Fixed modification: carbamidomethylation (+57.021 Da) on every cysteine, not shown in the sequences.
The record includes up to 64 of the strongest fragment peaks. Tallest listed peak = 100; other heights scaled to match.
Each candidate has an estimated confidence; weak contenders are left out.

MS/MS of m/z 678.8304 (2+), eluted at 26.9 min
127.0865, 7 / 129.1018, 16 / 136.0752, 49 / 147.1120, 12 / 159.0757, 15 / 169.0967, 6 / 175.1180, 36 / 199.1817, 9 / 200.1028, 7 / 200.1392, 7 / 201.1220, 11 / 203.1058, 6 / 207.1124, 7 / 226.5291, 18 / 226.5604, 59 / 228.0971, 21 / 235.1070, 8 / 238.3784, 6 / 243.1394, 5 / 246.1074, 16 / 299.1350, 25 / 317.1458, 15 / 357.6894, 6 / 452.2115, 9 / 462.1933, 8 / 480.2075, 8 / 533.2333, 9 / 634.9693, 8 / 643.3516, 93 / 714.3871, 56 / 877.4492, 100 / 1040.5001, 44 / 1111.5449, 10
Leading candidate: TGSAYYAPSAAAAR
Probability: 0.99
Could also be: none close
Modified residues: none
Chemical formula: C59H89N17O20
Error: -0.5 ppm
Share of listed intensity explained: 68%
Bond coverage: 7 of 13
Order not fixed by the main ion series: T1-G2, P8-A13
Assignments: 136.0752 -> Imm-Y | 159.0757 -> b2 | 169.0967 -> int. AP | 175.1180 -> y1 | 207.1124 -> int. AY-28 | 228.0971 -> b3-18 | 235.1070 -> int. AY | 246.1074 -> b3 | 299.1350 -> b4-18 | 317.1458 -> b4 | 452.2115 -> a5 | 462.1933 -> b5-18 | 480.2075 -> b5 | 643.3516 -> y7 | 714.3871 -> y8 | 877.4492 -> y9 | 1111.5449 -> y11

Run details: Conditions of this sample: material: tomb wall material. Proteins were proteolysed with trypsin. What were the spectra measured on? Orbitrap Exploris 480.